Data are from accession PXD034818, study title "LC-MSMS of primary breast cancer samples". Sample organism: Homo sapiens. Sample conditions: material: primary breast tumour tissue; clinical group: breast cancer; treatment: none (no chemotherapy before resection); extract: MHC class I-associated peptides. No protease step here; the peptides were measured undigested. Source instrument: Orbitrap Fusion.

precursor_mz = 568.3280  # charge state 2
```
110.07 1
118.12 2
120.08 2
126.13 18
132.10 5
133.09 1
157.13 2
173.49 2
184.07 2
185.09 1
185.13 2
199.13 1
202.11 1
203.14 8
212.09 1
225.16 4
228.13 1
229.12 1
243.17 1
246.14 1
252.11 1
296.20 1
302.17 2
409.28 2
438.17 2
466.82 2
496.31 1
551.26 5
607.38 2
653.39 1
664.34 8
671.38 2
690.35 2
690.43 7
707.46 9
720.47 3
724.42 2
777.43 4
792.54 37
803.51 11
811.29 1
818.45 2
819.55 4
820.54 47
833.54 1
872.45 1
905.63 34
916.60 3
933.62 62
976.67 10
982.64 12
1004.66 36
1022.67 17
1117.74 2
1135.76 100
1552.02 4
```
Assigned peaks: 110.07: imm H; 132.10: y(1); 228.13: y(2)-H2O; 229.12: y(2)-NH3; 246.14: y(2); 252.11: b(2); 438.17: b(4); 551.26: b(5); 664.34: b(6); 777.43: b(7)
Best match: NHADILLINL, very likely, 90%
Mods: none; Elemental formula: C51H86N14O15; Theoretical neutral mass: 1134.6397 Da; Explained intensity: 6%; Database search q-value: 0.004; Species: Homo sapiens; Neutral mass: 1134.641 Da